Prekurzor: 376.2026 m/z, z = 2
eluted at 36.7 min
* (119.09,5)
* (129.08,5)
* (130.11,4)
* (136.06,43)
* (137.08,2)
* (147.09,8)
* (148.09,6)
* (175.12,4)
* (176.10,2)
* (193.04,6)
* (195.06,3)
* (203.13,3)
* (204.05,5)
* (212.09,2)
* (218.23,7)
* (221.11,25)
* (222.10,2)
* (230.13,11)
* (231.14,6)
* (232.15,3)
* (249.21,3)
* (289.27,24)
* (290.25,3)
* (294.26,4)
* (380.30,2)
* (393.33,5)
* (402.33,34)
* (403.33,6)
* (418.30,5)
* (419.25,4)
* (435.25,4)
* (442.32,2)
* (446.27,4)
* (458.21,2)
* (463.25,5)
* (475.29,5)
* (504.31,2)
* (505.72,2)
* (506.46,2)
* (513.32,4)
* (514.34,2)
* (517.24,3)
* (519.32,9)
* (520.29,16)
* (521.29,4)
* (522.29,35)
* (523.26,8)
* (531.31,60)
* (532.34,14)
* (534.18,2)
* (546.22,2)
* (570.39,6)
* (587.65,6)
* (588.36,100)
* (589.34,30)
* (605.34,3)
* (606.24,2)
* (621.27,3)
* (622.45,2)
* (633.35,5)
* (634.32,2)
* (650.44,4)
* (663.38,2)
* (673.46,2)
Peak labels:
588.36,y6
531.31,y5
402.33,y4
589.34,y6 iso1
221.11,b2
289.27,y3
532.34,y5 iso1
147.09,y1
218.23,y2
403.33,y4 iso1
193.04,a2
570.39,y6-H2O
463.25,b4
129.08,y1-H2O
513.32,y5-H2O
435.25,a4
605.34,b6
203.13,b2-H2O
Proposed sequence: YGEIAAK, 0.99
Modifications: none | Chemical formula: C34H54N8O11 | Precursor mass error: -0.7 ppm | Protein's organism: Bdellovibrio bacteriovorus | Precursor neutral mass: 750.391 Da | Residues whose order the peaks leave open: none

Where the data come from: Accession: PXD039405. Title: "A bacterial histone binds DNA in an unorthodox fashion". Recorded for this sample: organism: Bdellovibrio bacteriovorus; material: cells; extract: sucrose gradient top fraction (soluble cytosolic proteins); method: LTQ Orbitrap Velos, CID, 120 min stepped gradient. The peptides result from digestion with trypsin. Fragmentation was done with CID. Fragment tolerance: 0.5 m/z.